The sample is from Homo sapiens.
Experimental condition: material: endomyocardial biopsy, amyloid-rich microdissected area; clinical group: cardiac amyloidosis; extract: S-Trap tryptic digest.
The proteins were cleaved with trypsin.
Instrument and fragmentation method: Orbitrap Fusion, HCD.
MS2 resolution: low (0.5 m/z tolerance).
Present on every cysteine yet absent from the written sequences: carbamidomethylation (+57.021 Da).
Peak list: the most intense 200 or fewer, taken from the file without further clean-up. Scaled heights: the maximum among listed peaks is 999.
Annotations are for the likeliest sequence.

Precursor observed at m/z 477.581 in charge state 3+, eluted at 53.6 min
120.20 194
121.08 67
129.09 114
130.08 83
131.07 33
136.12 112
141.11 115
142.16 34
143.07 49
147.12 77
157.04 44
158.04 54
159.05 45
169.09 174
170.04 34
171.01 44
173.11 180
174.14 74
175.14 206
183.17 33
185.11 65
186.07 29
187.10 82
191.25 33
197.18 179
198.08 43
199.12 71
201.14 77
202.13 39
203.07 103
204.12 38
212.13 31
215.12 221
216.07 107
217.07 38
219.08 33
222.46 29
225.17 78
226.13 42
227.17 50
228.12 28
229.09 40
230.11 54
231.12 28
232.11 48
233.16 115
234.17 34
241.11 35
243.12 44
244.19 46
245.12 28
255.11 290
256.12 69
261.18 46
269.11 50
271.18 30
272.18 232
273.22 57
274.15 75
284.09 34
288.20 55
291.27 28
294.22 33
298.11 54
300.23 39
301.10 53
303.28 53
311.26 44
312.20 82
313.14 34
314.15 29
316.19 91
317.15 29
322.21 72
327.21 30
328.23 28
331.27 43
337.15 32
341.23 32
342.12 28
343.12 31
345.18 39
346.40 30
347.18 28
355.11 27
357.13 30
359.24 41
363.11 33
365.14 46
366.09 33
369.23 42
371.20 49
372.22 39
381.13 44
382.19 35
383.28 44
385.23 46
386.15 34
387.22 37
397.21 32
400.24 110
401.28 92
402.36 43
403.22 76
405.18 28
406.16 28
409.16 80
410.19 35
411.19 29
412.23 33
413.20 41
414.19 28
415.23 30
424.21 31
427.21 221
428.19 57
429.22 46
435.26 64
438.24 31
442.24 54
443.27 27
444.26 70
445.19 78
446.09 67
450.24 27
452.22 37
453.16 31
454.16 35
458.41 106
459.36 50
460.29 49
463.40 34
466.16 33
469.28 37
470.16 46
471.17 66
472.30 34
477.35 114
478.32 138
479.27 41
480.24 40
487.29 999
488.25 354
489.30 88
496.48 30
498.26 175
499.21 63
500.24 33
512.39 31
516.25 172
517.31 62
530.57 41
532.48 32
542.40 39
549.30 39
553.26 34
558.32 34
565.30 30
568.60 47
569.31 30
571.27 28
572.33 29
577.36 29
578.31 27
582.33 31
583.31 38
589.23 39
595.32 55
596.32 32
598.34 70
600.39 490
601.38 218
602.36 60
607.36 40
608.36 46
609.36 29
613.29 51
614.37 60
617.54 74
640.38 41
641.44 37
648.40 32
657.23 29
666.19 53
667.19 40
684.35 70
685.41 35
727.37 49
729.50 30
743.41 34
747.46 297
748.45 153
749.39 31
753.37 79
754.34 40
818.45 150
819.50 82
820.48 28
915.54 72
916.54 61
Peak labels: 175.14 (y1+) | 272.18 (y2+) | 400.24 (y3+) | 487.29 (y4+) | 600.39 (y5+) | 747.46 (y6+) | 818.45 (y7+) | 915.54 (y8+) | 458.41 (y8++) | 243.12 (b2+) | 445.19 (b4+) | 516.25 (b5+) | 613.29 (b6+) | 684.35 (b7+) | 312.20 (b3-H2O+) | 427.21 (b4-H2O+) | 498.26 (b5-H2O+) | 215.12 (a2+) | 120.20 (imm F) | 428.19 (b4-H2O+ iso1) | 488.25 (y4+ iso1) | 499.21 (b5-H2O+ iso1) | 517.31 (b5+ iso1) | 601.38 (y5+ iso1) | 685.41 (b7+ iso1) | 748.45 (y6+ iso1) | 819.50 (y7+ iso1)
Best hit: ELSDAPAFISQPR
Match confidence: secure
Lower-ranked matches: -
Mods: none
Molecular formula: C63H99N17O21
Monoisotopic mass: 1429.7201 Da
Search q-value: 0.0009
From protein: Titin (TTN, Q8WZ42)
Protein positions: 34056-34068
Protein's organism: Homo sapiens
Precursor neutral mass: 1429.721 Da
Order not shown by the fragments: E1-L2, S3-D4